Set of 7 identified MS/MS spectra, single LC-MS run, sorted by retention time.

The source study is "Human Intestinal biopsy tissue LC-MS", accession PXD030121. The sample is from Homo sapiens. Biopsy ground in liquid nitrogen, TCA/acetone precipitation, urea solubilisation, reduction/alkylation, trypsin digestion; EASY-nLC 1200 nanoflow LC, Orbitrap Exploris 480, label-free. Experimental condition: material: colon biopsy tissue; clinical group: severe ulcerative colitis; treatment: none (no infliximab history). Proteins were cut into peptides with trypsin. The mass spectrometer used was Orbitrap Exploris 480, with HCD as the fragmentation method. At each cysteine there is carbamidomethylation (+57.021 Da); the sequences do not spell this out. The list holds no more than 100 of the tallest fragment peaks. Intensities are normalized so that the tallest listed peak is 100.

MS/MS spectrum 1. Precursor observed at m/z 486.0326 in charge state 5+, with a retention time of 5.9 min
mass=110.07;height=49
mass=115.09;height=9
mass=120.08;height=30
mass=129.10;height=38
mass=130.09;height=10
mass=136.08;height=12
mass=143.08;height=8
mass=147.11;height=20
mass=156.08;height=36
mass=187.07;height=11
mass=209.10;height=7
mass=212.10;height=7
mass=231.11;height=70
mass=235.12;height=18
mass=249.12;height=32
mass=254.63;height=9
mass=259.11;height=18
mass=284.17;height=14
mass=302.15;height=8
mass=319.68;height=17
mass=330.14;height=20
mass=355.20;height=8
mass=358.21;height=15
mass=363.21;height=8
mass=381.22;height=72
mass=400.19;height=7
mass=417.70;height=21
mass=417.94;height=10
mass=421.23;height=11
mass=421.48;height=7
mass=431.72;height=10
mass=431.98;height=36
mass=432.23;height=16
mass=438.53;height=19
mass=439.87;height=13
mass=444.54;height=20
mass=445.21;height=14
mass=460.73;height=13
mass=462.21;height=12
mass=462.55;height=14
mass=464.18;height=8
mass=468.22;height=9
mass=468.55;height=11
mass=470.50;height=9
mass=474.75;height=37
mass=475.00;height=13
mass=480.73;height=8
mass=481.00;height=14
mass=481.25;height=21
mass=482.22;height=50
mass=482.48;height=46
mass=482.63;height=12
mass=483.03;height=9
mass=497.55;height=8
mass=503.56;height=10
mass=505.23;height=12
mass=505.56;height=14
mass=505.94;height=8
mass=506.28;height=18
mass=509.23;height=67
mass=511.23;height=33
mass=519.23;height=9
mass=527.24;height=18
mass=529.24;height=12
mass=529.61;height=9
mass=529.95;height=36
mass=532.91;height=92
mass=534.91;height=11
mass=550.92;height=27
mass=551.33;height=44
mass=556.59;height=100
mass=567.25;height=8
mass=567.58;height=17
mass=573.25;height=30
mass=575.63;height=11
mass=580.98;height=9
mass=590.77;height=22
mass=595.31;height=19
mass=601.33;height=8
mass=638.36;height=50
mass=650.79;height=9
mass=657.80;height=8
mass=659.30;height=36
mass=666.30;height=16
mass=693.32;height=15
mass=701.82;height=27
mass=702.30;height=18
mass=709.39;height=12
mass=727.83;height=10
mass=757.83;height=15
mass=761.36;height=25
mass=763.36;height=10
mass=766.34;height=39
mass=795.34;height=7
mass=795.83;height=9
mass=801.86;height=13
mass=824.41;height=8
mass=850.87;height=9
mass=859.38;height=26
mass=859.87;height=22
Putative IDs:
1. KGGAGHTDGPHSQTAEADASGLPHK, probability 90%
Calculated monoisotopic mass: 2425.1371 Da
Annotation: immonium H = 110.07, y1-18 = 129.10, y1-17 = 130.09, y1 = 147.11, b6^2 = 254.63, y2 = 284.17, y6^2 = 319.68, y7^2 = 355.20, y3-18 = 363.21, y3 = 381.22, b14^3 = 444.54, b15^3 = 468.22, b15^3 M+1 = 468.55, precursor-17^5 = 482.63, b16^3 = 511.23, b17^3 = 534.91, y5 = 551.33, b18^3 = 573.25, y6 = 638.36, b14-17^2 = 657.80, b14^2 = 666.30, b15-17^2 = 693.32, b15^2 = 701.82, y7 = 709.39, b16-17^2 = 757.83, b9-18 = 763.36, b16^2 = 766.34, b17^2 = 801.86, y8 = 824.41, b18-17^2 = 850.87, b18^2 = 859.38

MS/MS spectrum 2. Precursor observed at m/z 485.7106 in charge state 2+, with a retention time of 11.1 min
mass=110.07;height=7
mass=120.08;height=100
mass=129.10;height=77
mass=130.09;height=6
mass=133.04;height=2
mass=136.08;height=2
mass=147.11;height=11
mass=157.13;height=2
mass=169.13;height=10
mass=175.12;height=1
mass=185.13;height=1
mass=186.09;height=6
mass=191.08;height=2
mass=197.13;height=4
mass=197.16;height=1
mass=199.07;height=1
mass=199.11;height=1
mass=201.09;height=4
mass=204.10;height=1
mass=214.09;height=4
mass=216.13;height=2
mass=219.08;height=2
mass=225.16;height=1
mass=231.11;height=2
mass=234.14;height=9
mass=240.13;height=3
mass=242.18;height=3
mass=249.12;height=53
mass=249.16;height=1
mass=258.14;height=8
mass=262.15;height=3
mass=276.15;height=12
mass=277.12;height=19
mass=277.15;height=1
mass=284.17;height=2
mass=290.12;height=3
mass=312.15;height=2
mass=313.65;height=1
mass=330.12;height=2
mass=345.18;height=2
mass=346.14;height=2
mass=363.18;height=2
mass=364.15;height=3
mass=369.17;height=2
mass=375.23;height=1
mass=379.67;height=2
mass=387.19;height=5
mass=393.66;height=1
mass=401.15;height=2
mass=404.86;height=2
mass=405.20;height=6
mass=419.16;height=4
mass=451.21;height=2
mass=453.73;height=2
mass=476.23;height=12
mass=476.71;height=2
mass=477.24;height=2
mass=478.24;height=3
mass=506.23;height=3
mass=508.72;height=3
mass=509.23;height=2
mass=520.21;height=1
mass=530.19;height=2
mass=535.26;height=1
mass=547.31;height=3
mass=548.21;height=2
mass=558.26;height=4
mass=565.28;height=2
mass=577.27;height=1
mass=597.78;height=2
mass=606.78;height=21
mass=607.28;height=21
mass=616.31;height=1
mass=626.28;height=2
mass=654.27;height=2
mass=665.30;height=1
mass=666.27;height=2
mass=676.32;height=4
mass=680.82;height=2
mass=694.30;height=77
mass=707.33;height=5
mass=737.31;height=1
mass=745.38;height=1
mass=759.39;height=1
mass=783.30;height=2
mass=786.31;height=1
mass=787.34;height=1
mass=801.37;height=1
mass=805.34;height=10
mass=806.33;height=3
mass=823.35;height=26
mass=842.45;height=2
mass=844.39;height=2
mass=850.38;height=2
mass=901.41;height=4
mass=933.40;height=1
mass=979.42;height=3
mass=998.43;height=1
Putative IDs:
1. FESMAEEK, probability 99%
Calculated monoisotopic mass: 969.4113 Da
Annotation: immonium F = 120.08, y1-18 = 129.10, y1-17 = 130.09, y1 = 147.11, SM-28 internal = 191.08, AE internal = 201.09, SM internal = 219.08, a2 = 249.12, y2-18 = 258.14, y2 = 276.15, b2 = 277.12, SMA internal = 290.12, b3-18 = 346.14, b3 = 364.15, y3-18 = 387.19, y3 = 405.20, ESMA internal = 419.16, y4 = 476.23, precursor-18^2 = 476.71, y6 = 694.30, y7-18 = 805.34, y7-17 = 806.33, y7 = 823.35
Likely interfering peptide: LKPVDGHCALESK (3+, m/z 485.25): y2 = 234.14, b2 = 242.18, y3 = 363.18, y5 = 547.31, y6 = 707.33, y7 = 844.39, y8 = 901.41

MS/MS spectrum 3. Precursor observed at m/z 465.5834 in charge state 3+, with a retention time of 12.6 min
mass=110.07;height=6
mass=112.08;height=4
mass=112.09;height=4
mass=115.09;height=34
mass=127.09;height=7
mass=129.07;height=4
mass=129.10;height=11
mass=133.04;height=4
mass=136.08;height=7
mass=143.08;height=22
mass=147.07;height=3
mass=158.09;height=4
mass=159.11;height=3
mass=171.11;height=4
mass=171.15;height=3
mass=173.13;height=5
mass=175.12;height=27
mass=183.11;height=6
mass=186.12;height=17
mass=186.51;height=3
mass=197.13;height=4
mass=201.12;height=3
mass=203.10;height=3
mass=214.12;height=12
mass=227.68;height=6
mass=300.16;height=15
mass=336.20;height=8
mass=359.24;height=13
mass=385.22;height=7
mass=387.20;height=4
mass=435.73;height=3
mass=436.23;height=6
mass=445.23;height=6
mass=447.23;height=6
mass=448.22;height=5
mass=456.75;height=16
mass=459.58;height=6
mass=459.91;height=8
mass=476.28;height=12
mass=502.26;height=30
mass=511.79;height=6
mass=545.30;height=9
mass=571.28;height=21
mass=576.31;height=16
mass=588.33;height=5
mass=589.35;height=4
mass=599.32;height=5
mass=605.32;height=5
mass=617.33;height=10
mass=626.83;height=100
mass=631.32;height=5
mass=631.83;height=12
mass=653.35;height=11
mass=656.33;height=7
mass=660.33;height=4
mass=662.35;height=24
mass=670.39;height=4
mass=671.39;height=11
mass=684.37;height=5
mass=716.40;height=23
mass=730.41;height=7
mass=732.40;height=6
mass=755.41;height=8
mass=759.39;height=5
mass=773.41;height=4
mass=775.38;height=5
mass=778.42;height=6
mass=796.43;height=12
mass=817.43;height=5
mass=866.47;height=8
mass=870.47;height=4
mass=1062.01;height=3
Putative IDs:
1. AATERPLGPPTER, probability 99%
Calculated monoisotopic mass: 1393.7314 Da
Annotation: immonium R-17 = 112.09, a2 = 115.09, b2 = 143.08, y1-17 = 158.09, LG internal = 171.11, y1 = 175.12, y5^2 = 300.16, y3-18 = 387.20, precursor-18^3 = 459.58, precursor-18^3 M+1 = 459.91, y4 = 502.26, y9^2 = 511.79, y10^2 = 576.31, y5 = 599.32, y11^2 = 626.83, y12-18^2 = 653.35, y6 = 656.33, y12^2 = 662.35, b8-18 = 778.42, b8 = 796.43, y8 = 866.47

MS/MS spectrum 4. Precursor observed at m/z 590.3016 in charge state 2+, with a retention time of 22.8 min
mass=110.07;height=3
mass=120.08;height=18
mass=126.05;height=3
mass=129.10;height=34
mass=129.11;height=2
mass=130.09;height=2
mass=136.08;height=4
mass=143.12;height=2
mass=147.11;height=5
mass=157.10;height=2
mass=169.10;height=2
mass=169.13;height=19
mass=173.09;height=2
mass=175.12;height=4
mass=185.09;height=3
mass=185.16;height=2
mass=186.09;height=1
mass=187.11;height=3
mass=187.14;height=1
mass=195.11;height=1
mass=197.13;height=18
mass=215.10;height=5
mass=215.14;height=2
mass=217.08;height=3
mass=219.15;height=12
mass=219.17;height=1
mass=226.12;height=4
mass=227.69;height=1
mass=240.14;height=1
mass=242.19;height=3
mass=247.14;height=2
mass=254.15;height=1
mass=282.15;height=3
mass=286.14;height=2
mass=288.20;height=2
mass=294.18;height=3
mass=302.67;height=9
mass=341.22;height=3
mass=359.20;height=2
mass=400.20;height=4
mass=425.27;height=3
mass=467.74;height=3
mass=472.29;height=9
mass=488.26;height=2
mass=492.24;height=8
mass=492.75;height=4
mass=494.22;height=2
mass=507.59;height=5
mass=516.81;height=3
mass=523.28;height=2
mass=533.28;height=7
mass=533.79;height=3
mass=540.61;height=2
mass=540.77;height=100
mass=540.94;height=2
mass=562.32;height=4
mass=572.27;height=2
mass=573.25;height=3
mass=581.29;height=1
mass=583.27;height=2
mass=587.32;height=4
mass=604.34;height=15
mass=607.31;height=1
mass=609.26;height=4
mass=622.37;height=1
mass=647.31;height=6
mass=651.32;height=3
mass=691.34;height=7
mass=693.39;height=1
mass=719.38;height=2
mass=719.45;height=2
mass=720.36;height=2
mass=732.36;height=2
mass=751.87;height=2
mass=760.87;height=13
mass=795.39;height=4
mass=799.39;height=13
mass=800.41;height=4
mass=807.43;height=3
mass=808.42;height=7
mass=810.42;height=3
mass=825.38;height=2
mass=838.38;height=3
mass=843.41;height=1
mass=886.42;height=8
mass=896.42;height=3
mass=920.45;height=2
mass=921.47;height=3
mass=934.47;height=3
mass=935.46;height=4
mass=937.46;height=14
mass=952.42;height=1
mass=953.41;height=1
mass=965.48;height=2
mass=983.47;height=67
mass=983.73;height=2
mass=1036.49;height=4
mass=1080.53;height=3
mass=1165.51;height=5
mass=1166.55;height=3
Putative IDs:
1. VPPSPDDLPSR, probability 99%
Calculated monoisotopic mass: 1178.5932 Da
Annotation: immonium R = 129.11, PS-28 internal = 157.10, a2 = 169.13, y1 = 175.12, PS internal = 185.09, PP internal = 195.11, b2 = 197.13, PPS internal = 282.15, b3 = 294.18, y3 = 359.20, y7^2 = 400.20, y4 = 472.29, y9^2 = 492.24, PPSPD internal = 494.22, y10^2 = 540.77, precursor-18^2 = 581.29, y5 = 587.32, y7 = 799.39, y8 = 886.42, y9-18 = 965.48, y9 = 983.47, y10 = 1080.53

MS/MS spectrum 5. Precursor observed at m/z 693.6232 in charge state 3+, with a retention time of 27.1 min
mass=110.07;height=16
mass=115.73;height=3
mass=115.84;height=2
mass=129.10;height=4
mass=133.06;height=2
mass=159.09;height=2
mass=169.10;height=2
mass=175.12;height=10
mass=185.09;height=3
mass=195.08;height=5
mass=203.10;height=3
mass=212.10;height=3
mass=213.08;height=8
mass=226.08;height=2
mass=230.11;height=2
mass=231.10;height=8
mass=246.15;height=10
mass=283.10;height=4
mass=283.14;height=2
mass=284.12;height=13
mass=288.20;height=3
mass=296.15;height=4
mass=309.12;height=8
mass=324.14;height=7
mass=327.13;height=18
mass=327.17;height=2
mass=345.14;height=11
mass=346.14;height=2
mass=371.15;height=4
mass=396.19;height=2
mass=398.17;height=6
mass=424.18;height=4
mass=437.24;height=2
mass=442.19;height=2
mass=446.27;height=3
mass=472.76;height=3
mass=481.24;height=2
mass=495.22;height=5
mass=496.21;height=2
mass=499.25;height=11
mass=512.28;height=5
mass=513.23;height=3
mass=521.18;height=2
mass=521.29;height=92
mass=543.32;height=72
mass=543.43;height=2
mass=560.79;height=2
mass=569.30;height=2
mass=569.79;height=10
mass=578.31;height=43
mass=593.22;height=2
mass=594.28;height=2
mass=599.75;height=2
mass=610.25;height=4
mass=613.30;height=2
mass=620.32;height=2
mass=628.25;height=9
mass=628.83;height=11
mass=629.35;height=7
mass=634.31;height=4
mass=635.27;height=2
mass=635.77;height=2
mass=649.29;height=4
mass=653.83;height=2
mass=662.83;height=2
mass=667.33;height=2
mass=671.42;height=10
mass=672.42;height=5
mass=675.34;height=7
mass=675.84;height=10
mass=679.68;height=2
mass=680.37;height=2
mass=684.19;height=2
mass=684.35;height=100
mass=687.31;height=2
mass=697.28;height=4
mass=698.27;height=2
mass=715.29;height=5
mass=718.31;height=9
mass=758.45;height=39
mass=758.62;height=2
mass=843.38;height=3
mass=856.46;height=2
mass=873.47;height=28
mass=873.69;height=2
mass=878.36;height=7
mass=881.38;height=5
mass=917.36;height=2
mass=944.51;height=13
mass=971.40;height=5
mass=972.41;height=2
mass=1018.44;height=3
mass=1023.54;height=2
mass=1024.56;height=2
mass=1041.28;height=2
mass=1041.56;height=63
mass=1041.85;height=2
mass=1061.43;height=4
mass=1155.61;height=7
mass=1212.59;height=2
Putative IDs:
1. HWGAGWDGGHHYPEMDAR, probability 90%
Calculated monoisotopic mass: 2077.8602 Da
Annotation: immonium H = 110.07, immonium W = 159.09, y1 = 175.12, y2 = 246.15, a2 = 296.15, b2 = 324.14, b11^2 = 599.75, y11^2 = 635.27, y11^2 M+1 = 635.77, y6 = 718.31, y16^2 = 878.36, y7 = 881.38, b16^2 = 917.36, y17^2 = 971.40, y8 = 1018.44, b10 = 1061.43

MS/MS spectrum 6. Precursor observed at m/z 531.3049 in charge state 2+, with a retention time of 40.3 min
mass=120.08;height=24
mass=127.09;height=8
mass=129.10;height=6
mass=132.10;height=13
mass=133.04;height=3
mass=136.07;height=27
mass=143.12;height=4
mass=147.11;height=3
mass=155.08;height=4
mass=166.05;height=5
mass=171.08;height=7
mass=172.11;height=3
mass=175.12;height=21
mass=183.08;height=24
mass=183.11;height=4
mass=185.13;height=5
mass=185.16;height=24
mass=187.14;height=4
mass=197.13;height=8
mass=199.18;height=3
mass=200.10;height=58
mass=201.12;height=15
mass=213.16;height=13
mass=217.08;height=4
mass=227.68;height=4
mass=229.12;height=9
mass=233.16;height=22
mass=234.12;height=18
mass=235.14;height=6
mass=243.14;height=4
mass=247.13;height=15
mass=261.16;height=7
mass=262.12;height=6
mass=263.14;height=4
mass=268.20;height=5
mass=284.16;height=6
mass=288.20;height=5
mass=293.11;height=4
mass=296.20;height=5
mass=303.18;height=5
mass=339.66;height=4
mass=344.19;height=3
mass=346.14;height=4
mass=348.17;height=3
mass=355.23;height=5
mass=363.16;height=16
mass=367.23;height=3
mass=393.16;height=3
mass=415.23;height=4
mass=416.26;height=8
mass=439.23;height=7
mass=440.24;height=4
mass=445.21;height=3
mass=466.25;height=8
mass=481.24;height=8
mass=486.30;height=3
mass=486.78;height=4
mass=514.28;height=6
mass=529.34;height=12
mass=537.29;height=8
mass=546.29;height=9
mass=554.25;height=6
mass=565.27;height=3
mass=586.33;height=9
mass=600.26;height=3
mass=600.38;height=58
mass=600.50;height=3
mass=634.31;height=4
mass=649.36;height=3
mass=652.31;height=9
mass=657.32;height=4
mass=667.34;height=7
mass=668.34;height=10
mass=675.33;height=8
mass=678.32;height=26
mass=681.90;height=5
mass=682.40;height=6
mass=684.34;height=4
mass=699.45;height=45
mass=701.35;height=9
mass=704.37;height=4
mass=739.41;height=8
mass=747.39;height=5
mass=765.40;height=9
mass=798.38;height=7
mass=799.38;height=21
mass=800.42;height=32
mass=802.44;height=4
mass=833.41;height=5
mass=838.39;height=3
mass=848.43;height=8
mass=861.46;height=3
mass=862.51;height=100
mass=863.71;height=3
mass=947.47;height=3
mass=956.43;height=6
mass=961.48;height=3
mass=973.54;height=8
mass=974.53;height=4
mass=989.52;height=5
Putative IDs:
1. AQYVALLQR, probability 99%
Calculated monoisotopic mass: 1060.6029 Da
Annotation: immonium Y = 136.07, a2 = 172.11, y1 = 175.12, b2-17 = 183.08, b2 = 200.10, y2 = 303.18, b3-17 = 346.14, LLQ internal = 355.23, b3 = 363.16, y3 = 416.26, b4-17 = 445.21, y4 = 529.34, y5 = 600.38, y6 = 699.45, y7 = 862.51, y8-17 = 973.54
Likely interfering peptide: NFMIDTYR (2+, m/z 530.25): b2 = 262.12, b3 = 393.16, y3 = 439.23, y4 = 554.25, y5 = 667.34, y6 = 798.38

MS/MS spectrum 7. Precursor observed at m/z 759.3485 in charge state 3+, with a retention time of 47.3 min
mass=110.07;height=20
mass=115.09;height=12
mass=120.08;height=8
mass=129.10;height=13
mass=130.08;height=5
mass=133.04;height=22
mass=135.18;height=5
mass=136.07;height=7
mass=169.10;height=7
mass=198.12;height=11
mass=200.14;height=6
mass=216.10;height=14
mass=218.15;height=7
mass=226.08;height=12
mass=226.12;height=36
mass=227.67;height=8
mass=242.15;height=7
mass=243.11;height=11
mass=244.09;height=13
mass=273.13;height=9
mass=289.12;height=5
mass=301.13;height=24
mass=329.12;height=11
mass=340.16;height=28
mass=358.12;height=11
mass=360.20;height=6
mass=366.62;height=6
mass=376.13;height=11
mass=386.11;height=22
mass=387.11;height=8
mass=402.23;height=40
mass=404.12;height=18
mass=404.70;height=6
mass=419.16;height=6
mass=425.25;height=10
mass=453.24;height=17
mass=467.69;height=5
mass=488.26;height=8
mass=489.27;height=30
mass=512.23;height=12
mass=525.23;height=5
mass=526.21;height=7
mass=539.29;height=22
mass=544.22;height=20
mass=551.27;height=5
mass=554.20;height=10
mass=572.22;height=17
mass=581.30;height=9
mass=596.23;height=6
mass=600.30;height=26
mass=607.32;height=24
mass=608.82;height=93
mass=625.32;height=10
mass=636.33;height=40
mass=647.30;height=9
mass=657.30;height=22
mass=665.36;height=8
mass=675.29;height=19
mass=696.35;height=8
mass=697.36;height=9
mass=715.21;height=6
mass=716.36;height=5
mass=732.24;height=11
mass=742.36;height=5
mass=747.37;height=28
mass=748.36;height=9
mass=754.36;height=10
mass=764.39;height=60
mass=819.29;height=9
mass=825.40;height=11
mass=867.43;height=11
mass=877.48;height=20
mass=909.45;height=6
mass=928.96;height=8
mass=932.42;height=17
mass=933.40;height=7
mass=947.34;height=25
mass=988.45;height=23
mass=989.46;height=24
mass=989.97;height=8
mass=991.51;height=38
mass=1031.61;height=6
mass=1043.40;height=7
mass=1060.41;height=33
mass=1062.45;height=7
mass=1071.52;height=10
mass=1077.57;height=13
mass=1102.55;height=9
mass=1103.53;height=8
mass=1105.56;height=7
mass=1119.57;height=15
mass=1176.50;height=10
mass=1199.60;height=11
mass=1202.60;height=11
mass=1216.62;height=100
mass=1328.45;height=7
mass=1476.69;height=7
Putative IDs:
1. ENCPACSQLPQNIQFSPSAK, probability 99%
Calculated monoisotopic mass: 2275.0362 Da
Annotation: immonium F = 120.08, y1-18 = 129.10, y1-17 = 130.08, immonium C(cam) = 133.04, PA internal = 169.10, PQ-28 internal = 198.12, y2-18 = 200.14, a2 = 216.10, y2 = 218.15, b2-18 = 226.08, PQ internal = 226.12, QL internal = 242.15, QN internal = 243.11, b2 = 244.09, PQN internal = 340.16, a3 = 376.13, b3-18 = 386.11, y4 = 402.23, b3 = 404.12, LPQN internal = 453.24, y5 = 489.27, a5 = 544.22, b5-18 = 554.20, b5 = 572.22, PQNIQ internal = 581.30, y11-17^2 = 600.30, y11^2 = 608.82, y6 = 636.33, PACSQL internal = 657.30, y12^2 = 665.36, b6-17 = 715.21, b6 = 732.24, y7-17 = 747.37, y7 = 764.39, y8 = 877.48, b8 = 947.34, y9 = 991.51, b9-17 = 1043.40, b9 = 1060.41, y10-17 = 1102.55, y10 = 1119.57, y11-17 = 1199.60, y11 = 1216.62